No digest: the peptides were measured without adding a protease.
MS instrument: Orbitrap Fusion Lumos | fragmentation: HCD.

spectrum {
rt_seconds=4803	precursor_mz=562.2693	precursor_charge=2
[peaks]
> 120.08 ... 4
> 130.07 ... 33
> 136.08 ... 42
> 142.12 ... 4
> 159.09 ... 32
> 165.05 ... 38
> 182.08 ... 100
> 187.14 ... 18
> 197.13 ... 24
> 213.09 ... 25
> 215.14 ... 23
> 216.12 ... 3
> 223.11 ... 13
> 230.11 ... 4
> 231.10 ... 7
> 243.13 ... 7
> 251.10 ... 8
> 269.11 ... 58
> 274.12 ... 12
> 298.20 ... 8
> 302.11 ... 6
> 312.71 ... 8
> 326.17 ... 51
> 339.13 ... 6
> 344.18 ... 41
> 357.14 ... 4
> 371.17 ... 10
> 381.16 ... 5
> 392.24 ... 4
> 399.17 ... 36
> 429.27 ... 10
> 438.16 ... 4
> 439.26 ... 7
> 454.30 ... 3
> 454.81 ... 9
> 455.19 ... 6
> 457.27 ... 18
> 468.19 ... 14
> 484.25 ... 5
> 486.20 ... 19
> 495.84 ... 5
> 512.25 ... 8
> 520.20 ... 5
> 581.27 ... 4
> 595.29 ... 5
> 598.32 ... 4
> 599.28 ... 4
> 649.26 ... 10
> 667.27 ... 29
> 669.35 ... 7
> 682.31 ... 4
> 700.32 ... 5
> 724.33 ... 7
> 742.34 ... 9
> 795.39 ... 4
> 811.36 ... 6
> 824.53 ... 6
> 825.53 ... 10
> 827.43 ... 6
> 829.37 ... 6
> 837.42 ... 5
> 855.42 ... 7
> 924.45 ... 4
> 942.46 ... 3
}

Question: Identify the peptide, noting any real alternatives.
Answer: LTELPDWSY, probability 99%

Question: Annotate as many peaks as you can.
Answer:
182.08: y1
269.11: y2
455.19: y3
667.27: y5
215.14: b2
344.18: b3
457.27: b4
669.35: b6
855.42: b7
942.46: b8
251.10: y2-H2O
649.26: y5-H2O
197.13: b2-H2O
326.17: b3-H2O
439.26: b4-H2O
837.42: b7-H2O
924.45: b8-H2O
187.14: a2
429.27: a4
827.43: a7
213.09: internal PD
231.10: internal TE
243.13: internal EL
274.12: internal WS
302.11: internal DW
399.17: internal PDW
486.20: internal PDWS
512.25: internal LPDW
136.08: immonium Y
159.09: immonium W

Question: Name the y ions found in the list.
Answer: y1, y2, y3 and y5.